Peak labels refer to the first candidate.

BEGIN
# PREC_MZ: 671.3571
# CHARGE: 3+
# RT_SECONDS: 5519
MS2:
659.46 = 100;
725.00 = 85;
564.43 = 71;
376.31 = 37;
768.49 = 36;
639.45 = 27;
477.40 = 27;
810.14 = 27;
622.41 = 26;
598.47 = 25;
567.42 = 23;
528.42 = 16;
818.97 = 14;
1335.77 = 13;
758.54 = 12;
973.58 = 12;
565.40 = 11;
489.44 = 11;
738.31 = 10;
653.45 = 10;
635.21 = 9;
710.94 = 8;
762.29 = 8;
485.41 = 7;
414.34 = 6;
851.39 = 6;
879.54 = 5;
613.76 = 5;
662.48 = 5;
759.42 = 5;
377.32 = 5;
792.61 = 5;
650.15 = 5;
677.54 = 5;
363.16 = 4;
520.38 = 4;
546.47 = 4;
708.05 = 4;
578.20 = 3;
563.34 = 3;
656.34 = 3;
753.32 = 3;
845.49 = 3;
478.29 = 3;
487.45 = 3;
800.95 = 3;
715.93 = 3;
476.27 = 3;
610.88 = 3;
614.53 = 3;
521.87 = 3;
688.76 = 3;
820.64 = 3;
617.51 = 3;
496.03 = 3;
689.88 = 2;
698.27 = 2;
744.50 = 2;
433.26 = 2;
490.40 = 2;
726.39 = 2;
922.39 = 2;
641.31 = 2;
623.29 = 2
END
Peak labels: y1 +K[TMT6plex] at 376.31, y2 +T at 477.40, y3 +S at 564.43, y4 +I at 677.54, y5 +D at 792.61, y6 +S at 879.54, y7++ +C[Carbamidomethyl] at 520.38, y10++ +C[Carbamidomethyl]SQ at 708.05, b2 +[TMT6plex]-AL at 414.34, b3 +A at 485.41, b4 +I at 598.47, b5 +C[Carbamidomethyl] at 758.54, b6 +S at 845.49, b7 +Q at 973.58, b7++ at 487.45, b8++ +C[Carbamidomethyl] at 567.42, b9++ +S at 610.88, b10 +D at 1335.77, b11++ +I at 725.00, b12++ +S at 768.49, b13++ +T at 818.97, y3-H2O at 546.47, b11-H2O++ at 715.93, b13-H2O++ at 810.14, b10-H2O++ or y4-H2O at 659.46, y1 isotope at 377.32, y3 isotope at 565.40
Possible peptides:
  [TMT6plex]-ALAIC[Carbamidomethyl]SQC[Carbamidomethyl]SDISTK[TMT6plex]: 99%
Chemical formula: C78[13C]8H148N20[15N]2O28S2
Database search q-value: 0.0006
Protein's organism: Homo sapiens
Precursor neutral mass: 2011.049 Da

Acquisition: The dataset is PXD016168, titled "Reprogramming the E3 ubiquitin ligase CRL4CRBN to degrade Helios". Origin (species): Homo sapiens. Sample details: run type: fraction series; strain: Jurkat; material: cells; health: T-cell acute lymphoblastic leukemia cell line; time: 4 hours; tmt channels: vehicle (DMSO) x3, ALV1 1 µM, ALV2 1 µM; fraction: 19. Protease: trypsin. The instrument was Orbitrap Fusion Lumos, and the fragmentation method was CID. Fragments were measured at unit resolution, so match them within 0.5 m/z.